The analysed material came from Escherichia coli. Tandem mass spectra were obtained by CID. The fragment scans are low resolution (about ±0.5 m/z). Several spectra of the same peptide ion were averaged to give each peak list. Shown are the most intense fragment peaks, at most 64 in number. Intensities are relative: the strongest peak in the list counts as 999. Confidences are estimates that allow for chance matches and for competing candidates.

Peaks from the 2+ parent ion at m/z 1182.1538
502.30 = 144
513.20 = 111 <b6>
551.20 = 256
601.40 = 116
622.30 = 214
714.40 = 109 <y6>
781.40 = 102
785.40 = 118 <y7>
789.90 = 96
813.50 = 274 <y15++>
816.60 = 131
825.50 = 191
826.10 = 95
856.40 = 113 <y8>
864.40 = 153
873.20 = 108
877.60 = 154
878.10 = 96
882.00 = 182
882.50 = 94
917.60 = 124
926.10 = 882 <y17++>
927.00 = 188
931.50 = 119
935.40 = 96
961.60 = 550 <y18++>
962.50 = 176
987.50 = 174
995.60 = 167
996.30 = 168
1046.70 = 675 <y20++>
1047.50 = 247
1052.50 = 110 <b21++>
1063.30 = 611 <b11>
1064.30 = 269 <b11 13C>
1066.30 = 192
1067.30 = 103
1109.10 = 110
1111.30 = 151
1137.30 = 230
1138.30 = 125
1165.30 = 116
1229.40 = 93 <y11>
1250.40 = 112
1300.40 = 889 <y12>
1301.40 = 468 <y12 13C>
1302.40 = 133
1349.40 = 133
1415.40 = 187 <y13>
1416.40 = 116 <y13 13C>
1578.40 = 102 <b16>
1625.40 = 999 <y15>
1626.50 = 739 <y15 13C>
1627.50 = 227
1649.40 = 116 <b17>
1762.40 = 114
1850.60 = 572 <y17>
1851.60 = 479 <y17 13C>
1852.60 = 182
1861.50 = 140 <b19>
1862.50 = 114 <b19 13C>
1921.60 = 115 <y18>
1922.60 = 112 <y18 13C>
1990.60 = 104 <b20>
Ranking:
- AAEGIAPKPLDANQMAALVELLK	almost certain, 99%
Chemical formula: C105H179N27O32S
Calculated monoisotopic mass: 2362.2930 Da
Intensity explained: 62%
Residues whose order the peaks leave open: A1-E3, G4-I5, P7-K8, P9-L10, N13-M15, L18-V19, L22-K23